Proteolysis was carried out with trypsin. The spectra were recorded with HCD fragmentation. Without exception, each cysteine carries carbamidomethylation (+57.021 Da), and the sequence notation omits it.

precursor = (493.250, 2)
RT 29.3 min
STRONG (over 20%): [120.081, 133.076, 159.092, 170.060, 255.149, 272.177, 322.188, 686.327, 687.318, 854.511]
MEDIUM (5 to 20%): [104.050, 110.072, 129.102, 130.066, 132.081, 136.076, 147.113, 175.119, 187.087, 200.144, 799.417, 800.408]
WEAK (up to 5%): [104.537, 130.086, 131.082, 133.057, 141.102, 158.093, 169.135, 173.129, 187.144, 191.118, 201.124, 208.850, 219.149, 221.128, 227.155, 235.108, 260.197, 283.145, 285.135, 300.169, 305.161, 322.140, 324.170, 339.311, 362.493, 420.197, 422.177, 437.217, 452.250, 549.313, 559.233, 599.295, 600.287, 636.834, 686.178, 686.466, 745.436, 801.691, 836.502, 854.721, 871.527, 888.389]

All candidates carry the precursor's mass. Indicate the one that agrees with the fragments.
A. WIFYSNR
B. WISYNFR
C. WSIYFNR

B, i.e. WISYNFR.

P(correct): 98%
What each peak is: 272.18 [a(2)] | 322.19 [y(2)] | 686.33 [y(5)] | 159.09 [immonium W] | 120.08 [immonium F] | 136.08 [immonium Y] | 799.42 [y(6)] | 175.12 [y(1)] | 599.30 [y(4)] | 305.16 [y(2)-NH3] | 158.09 [y(1)-NH3] | 300.17 [b(2)]